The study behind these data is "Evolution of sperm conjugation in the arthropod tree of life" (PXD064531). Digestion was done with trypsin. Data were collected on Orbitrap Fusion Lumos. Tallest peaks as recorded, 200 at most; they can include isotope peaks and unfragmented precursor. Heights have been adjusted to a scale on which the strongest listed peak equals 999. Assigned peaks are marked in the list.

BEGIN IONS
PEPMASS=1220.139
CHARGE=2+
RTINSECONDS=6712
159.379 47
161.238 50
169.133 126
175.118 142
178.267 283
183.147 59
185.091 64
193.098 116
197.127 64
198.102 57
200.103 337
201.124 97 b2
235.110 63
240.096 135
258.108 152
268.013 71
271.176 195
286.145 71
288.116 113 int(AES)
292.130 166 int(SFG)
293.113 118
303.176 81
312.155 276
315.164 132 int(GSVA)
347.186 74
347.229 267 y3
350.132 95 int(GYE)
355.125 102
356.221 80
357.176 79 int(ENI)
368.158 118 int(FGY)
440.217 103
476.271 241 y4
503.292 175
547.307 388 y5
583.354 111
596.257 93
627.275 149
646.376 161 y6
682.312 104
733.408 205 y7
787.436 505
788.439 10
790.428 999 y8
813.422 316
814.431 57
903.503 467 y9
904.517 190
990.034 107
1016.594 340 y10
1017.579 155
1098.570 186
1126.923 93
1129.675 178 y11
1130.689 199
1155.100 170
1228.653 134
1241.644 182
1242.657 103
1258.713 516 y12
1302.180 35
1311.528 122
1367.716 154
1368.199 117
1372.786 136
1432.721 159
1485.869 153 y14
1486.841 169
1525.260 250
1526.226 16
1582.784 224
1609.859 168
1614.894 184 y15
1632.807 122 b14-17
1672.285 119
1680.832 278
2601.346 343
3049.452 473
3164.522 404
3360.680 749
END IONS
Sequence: LSFGYEQENIELLLGSVAESLK
Posterior probability: 0.99
Elemental formula: C110H175N25O37
Theoretical neutral mass: 2438.2581 Da
Matched intensity: 34%
Observed mass: 2438.263 Da
Probable second peptide in the scan: AAGVPVDWEMFFLSEVNRPLSAPLEDVANSIQR (3+, m/z 1219.95): 175.118 -> y1, 200.103 -> b3, 303.176 -> y2, 503.292 -> y4, 787.436 -> y7, 1241.644 -> y11, 1609.859 -> y15